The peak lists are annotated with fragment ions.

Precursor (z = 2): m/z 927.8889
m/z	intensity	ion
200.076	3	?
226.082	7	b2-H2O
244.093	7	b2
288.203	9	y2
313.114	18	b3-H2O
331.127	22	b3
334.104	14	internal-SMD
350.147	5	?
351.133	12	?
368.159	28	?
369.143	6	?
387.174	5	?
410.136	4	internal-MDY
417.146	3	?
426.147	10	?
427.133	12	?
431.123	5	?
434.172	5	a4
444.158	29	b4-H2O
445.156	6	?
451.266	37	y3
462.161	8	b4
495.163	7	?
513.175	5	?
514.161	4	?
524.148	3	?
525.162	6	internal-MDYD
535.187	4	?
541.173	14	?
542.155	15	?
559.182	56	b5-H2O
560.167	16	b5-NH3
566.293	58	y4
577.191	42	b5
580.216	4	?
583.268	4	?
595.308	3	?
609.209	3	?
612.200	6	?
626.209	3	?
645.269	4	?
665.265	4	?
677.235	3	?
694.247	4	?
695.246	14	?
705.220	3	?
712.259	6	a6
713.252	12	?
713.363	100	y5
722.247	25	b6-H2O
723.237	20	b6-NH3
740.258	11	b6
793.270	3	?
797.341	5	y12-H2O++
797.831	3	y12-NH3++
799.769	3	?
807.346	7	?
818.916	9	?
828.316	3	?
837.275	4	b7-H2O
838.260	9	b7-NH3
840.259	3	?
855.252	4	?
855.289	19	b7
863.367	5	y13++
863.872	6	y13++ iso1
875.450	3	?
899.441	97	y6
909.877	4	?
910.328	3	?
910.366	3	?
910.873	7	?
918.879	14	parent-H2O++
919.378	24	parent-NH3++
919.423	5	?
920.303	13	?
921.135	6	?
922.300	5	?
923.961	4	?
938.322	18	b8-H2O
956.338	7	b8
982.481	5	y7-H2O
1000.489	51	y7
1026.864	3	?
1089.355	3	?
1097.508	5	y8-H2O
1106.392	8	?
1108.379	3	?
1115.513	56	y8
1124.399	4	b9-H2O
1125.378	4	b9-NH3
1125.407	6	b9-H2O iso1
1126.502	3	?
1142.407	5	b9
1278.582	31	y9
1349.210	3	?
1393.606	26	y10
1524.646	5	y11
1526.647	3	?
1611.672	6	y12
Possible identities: {"ENSMDYDTWFDYLR": 0.99}
PTMs: none
Elemental formula: C83H111N19O28S
Theoretical neutral mass: 1853.7567 Da
Cleavages seen: 12 of 13
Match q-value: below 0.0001
Residues whose order the peaks leave open: L13-R14

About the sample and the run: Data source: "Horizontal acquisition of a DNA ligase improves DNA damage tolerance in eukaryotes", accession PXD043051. Species: Adineta vaga. Conditions of this sample: material: whole animal soluble protein extract. Cleaved with trypsin. Spectrometer: timsTOF Pro.